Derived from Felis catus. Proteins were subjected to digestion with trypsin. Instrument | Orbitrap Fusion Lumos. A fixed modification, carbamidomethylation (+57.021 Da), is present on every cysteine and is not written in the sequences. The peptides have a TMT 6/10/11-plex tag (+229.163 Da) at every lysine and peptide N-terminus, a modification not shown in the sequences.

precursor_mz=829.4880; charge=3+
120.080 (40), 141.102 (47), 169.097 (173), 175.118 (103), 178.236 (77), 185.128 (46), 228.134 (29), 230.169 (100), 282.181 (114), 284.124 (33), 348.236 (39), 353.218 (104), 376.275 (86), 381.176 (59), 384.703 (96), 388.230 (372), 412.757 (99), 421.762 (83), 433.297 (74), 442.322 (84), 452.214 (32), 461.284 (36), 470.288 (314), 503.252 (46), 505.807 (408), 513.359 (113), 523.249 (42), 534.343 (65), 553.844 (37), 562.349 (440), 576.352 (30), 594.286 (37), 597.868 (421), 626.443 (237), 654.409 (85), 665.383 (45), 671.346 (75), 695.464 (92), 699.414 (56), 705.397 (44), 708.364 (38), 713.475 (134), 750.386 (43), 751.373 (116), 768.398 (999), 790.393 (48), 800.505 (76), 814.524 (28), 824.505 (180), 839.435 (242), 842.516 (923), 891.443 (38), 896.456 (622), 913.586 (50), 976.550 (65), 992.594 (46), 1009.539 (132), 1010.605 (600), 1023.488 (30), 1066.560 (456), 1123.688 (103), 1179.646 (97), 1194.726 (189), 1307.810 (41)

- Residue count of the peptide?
  24 residues in total.

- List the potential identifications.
  LVALSEPALALLGLGAPPADAAAR
Probability: 99%

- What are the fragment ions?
  m/z 768.398: y8+
m/z 842.516: b6+
m/z 896.456: y10+
m/z 1010.605: b8+
m/z 1066.560: y12+
m/z 388.230: y4+
m/z 839.435: y9+
m/z 626.443: b4+
m/z 1194.726: b10+
m/z 824.505: b6-H2O+
m/z 169.097: int. PA
m/z 713.475: b5+
m/z 1009.539: y11+
m/z 751.373: y8-NH3+
m/z 282.181: int. PAL
m/z 513.359: b3+
m/z 353.218: int. PALA
m/z 1123.688: b9+
m/z 175.118: y1+
m/z 230.169: intact tag
m/z 1179.646: y13+
m/z 384.703: y8++
m/z 695.464: b5-H2O+
m/z 442.322: b2+
m/z 671.346: y7+
m/z 381.176: int. PPAD
m/z 141.102: int. PA-CO
m/z 992.594: b8-H2O+
m/z 503.252: y5+
m/z 185.128: int. AL
m/z 750.386: y8-H2O+
m/z 523.249: int. PPADAA
m/z 1307.810: b11+
m/z 284.124: int. PAD
m/z 452.214: int. PPADA
m/z 228.134: int. GLG
m/z 814.524: a6+

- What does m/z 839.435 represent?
  mz=839.435; ion=y9+; description=the last 9 residues (APPADAAAR), charge 1+

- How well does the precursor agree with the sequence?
  The m/z should be 829.4896 in theory, so the error is -2.0 ppm.

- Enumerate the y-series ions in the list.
  y1, y4, y5, y7, y8, y9, y10, y11, y12 and y13.

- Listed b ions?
  b2, b3, b4, b5, b6, b8, b9, b10 and b11.